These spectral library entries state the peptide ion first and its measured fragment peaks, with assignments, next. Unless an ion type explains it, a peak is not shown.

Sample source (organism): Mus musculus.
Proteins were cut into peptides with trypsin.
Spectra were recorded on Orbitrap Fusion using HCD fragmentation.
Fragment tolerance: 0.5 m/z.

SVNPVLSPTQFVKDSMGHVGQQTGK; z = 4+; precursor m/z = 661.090
649.4 1000 y18+++
159.1 891 a2
781.4 766 y22+++
973.2 702 y18++
1016.8 639 y19++
1073.3 564 y20++
716.1 529 y20+++
187.1 476 b2
169.2 356 b2-H2O
129.2 346 y1-H2O
618.5 315 y6
810.2 261 y15++
582.3 185 a6
301.2 166 b3
283.2 164 b3-H2O
1122.8 157 y21++
911.6 155 y9
305.3 84 y3
1244.6 51 y12
1129.6 42 y11
Conf.: 0.99

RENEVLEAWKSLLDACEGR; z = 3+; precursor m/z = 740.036
963.5 1000 y9
1127.5 615 b9
941.5 611 b8
129.1 582 a1
964.5 566 y9 iso1
628.4 467 b5 or b10++
763.3 445 y7
159.0 405 imm(W)
650.3 405 y6
870.5 394 b7
1128.6 366 b9 iso1
876.5 324 y8
535.3 291 y5
942.5 277 b8 iso1
663.0 268 b11-H2O++ or b17+++
672.0 264 b11++
546.5 237 y10++
734.4 228 prec-H2O+++
1091.6 218 y10
871.5 204 b7 iso1
764.3 188 y7 iso1
232.2 168 y2
842.7 154 b14++
314.6 145 b5++
1092.6 144 y10 iso1
175.1 138 y1
719.6 135 b12-H2O++
877.5 125 y8 iso1
913.5 109 a8
435.9 93 b7++
536.3 75 y5 iso1
464.3 73 y4
471.4 62 b8++
529.3 60 b4
1277.6 57 y11
1255.6 54 b10
215.1 51 y2-NH3
371.2 36 b6++
Conf.: 0.99

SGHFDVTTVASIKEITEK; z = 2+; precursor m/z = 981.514
972.8 1000 prec-H2O++
909.6 853 y16++
282.2 775 b3
1319.8 763 y12
643.4 581 b6
544.3 566 b5
1018.6 526 y9
947.6 392 y8
1218.7 371 y11
129.1 363 y1-H2O
429.2 340 b4
1320.7 335 y12 iso1
1117.7 334 y10
377.3 329 y3
644.4 270 b6 iso1
845.5 250 b8
747.5 241 y6
1019.7 235 y9 iso1
615.3 232 a6
401.3 231 a4
744.3 214 b7
1015.5 203 b10
490.3 202 y4
827.5 187 b8-H2O
264.1 169 b3-H2O
1118.6 165 y10 iso1
726.3 158 b7-H2O
619.4 157 y5
1102.5 154 b11
258.1 153 y2-H2O
147.1 152 y1
545.2 151 b5 iso1
1418.9 136 y13
1197.6 136 b12-H2O
276.2 122 y2
1219.7 121 y11 iso1
1215.7 106 b12
1533.9 105 y14
430.2 104 b4 iso1
Conf.: 0.99

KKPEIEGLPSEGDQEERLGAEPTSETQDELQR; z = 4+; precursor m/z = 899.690
1147.3 1000 b21++
652.5 335 y11++
889.5 295 y7
660.4 205 y5
890.6 195 y7 iso1
788.4 177 y6
1082.8 165 b20++
1018.7 162 b18++ or y8
765.2 128 b21+++
1105.6 128 y9
1194.8 122 y21++
1351.4 117 y24++
643.5 107 y11-H2O++ or y5-NH3
1246.5 106 b23++
1303.7 105 y11
545.4 102 y4
1106.6 97 y9 iso1
789.5 72 y6 iso1
1354.4 69 b25++
661.4 67 y5 iso1
129.1 66 b2++
175.1 66 y1
1237.3 65 b23-H2O++
1304.6 61 y11 iso1
416.2 59 y3
1047.2 58 b19++
782.5 56 b7
1206.6 54 y10
448.4 47 b8++
962.2 46 b17++
303.2 45 y2
445.4 45 y7++
257.2 38 b2
496.9 29 b9++
Conf.: 0.99